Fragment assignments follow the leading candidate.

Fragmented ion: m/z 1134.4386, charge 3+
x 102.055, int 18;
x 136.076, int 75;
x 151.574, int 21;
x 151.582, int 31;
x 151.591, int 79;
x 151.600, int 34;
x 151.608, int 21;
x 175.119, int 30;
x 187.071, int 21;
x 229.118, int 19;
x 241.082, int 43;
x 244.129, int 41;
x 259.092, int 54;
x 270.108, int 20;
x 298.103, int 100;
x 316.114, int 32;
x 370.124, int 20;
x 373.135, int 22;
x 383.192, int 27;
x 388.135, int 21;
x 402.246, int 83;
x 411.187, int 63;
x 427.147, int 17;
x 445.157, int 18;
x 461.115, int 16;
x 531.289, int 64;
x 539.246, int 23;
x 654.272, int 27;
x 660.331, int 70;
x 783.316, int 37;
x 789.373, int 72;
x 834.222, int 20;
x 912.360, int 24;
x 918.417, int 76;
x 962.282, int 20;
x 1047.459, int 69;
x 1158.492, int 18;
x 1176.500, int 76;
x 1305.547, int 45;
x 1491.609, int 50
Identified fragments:
y1 +R	175.12
y4 +GGL	402.25
y5 +E	531.29
y6 +E	660.33
y7 +E	789.37
y8 +E	918.42
y9 +E	1047.46
y10 +E	1176.50
y11 +E	1305.55
y13 +GE	1491.61
b1 +(+57.02)-E	187.07
b2 +E	316.11
y10-H2O	1158.49
b2-H2O	298.10
b3-H2O	411.19
b4-H2O	539.25
b5-H2O	654.27
b6-H2O	783.32
b7-H2O	912.36
int VE	229.12
int EE-H2O	241.08
int EE	259.09
int EEE-H2O	370.12
int QDE	373.14
int EEE	388.14
int EEGE	445.16
int DDDD	461.12
immonium E	102.06
immonium Y	136.08
Sequence: (+57.02)-EEIQDEEDDDDYVEEGEEEEEEEEGGLR (prob. 30%) / E(+57.02)EIQDEEDDDDYVEEGEEEEEEEEGGLR (prob. 5%)
Measured neutral mass: 3400.294 Da

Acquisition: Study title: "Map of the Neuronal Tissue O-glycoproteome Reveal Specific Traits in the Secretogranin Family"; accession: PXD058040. The biological material was derived from Homo sapiens. Enzyme: trypsin. For these measurements the instrument was Orbitrap Fusion and fragmentation was done by HCD.